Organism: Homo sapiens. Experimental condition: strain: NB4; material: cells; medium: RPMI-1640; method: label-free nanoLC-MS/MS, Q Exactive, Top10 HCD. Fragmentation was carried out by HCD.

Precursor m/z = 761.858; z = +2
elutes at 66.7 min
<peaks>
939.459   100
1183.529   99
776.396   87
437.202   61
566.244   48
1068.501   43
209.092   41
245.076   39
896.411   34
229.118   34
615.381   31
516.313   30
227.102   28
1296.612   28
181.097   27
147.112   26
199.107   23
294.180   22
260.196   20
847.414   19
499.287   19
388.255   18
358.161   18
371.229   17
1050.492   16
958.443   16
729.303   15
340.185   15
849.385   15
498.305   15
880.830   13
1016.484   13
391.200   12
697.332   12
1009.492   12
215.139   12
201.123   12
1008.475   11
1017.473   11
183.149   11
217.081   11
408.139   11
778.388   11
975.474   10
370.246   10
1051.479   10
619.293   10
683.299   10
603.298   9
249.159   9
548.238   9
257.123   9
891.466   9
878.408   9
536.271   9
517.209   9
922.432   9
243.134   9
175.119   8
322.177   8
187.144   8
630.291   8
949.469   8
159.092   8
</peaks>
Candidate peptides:
1) EPIDEYC[+57.0215]VQ[+0.9840]QLK | 0.99
Molecular formula: C66H103N15O24S
Theoretical neutral mass: 1521.7021 Da
Intensity explained: 66%
Residues the ladder does not order: C7-Q9
Assigned peaks:
ion	m/z
y1	147.112
a2	199.107
int. ID-CO	201.123
b2-H2O	209.092
int. DE-CO	217.081
b2	227.102
int. ID	229.118
int. DE	245.076
y2	260.196
b3-H2O	322.177
b3	340.185
int. IDE	358.161
y3-H2O	370.246
y3-NH3	371.229
y3	388.255
int. DEY	408.139
b4-H2O	437.202
y4-H2O	499.287
int. C[+57.0215]VQ[+0.9840]Q	517.209
b5-H2O	566.244
y11^2	697.332
b6-H2O	729.303
y6	776.396
y7-NH3	922.432
y7	939.459
y8-H2O	1050.492
y8-NH3	1051.479
y8	1068.501
y9	1183.529
y10	1296.612